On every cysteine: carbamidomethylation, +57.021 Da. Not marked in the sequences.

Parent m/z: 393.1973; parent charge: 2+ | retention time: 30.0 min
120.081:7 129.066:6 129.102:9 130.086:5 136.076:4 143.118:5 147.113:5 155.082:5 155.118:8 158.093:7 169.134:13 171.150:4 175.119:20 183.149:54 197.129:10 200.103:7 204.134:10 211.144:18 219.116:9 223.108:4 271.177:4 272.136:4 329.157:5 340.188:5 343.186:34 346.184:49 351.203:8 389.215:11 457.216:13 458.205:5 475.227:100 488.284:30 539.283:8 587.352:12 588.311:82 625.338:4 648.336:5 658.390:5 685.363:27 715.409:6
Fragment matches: F immonium = 120.081 | y1-H2O = 129.102 | y1-NH3 = 130.086 | y1 = 147.113 | y2 = 204.134 | a2 = 219.116 | y3 = 351.203 | y5 = 539.283
Sequence: M(+15.99)VSTFGK
Confidence in the match: good
Modified residues: oxidation on M1
Molecular formula: C34H56N8O11S
Precursor mass error: +1.4 ppm
Intensity explained: 10%
Protein match: Probable acyl-CoA dehydrogenase FadE4 (fadE4, P96414)
Measured neutral mass: 784.380 Da
Another precursor seems to contribute: VPLEGGGR/2 at m/z 392.72, with y1 = 175.119 | b2 = 197.129 | y4 = 346.184 | y5 = 475.227 | y6 = 588.311 | y7 = 685.363

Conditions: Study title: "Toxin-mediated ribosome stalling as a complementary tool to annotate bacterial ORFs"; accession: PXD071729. Organism(s): Mycobacterium tuberculosis H37Rv. The protease used was trypsin. MS instrument: Orbitrap Eclipse.